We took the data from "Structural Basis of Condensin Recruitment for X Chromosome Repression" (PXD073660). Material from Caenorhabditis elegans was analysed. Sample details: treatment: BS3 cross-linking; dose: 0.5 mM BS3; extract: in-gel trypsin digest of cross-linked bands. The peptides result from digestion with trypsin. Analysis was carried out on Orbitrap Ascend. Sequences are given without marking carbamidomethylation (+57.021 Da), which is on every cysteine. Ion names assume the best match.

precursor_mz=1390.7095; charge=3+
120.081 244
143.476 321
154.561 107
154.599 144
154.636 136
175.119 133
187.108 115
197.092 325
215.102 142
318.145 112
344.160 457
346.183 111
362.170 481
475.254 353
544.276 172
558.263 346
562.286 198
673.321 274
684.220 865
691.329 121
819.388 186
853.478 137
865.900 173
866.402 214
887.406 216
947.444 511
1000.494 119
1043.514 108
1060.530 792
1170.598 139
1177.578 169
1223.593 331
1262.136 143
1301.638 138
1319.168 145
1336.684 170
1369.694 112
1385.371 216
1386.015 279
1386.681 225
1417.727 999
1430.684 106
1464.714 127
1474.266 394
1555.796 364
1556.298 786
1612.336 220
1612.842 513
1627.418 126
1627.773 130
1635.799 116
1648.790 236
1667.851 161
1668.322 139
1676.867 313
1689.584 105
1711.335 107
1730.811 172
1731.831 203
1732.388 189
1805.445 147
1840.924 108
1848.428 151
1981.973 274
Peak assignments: {"887.41": "y8", "1000.49": "y9 +L", "1170.60": "y11 +GL", "1301.64": "y12 +M", "1430.68": "y13 +E", "1648.79": "y15 +AF", "1981.97": "y18 +PHV", "1262.14": "y23++", "1417.73": "y26++ +PTL", "1474.27": "y27++ +L", "1555.80": "y28++ +Y", "1612.34": "y29++ +L", "1848.43": "y33++", "215.10": "b2 +(+26)-ST", "362.17": "b3 +F", "475.25": "b4 +L", "562.29": "b5 +S", "691.33": "b6 +E", "819.39": "b7 +Q", "947.44": "b8 +Q", "1060.53": "b9 +L", "1223.59": "b10 +Y", "1336.68": "b11 +L", "1730.81": "y16-NH3", "1667.85": "y30-NH3++", "197.09": "b2-H2O", "344.16": "b3-H2O", "544.28": "b5-H2O", "673.32": "b6-H2O", "1043.51": "b9-NH3", "187.11": "a2", "120.08": "immonium F", "1556.30": "y28++ isotope", "1612.84": "y29++ isotope"}
Proposed sequence: (+26)-STFLSEQQLYLPTLGIENKPHVAFEMGLLGNSGMFFK
Confidence in the match: 0.90
Other candidates: none
Modified residues: an acetaldehyde adduct on the N-terminus | Calculated mass: 4169.1006 Da | Intensity explained: 64% | Cleavages seen: 18 of 36 | Precursor neutral mass: 4169.107 Da